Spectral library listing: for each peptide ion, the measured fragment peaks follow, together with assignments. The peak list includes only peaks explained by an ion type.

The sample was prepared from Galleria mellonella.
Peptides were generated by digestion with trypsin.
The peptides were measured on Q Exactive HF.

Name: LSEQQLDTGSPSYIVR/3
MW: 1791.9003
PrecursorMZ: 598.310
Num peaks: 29
201.124 9 b2
217.082 8 int SE
229.119 4 int LD
242.150 5 int QL
257.125 5 int QQ
274.188 7 y2
312.155 9 b3-H2O
345.141 6 int SEQ
348.157 5 int PSY
357.176 4 int QLD
367.714 37 y6 2+
387.271 13 y3
440.213 5 b4-H2O
458.224 10 b4
550.336 24 y4
569.263 6 b5-NH3
586.285 16 b5
637.368 46 y5
699.367 5 b6
716.407 5 y6-H2O
734.421 100 y6
821.457 11 y7
860.469 6 y8-H2O
878.473 22 y8
954.452 5 b9-H2O
961.513 6 y9-H2O
979.522 10 y9
1076.544 10 y10-H2O
1094.550 6 y10
Match confidence: confident, 99%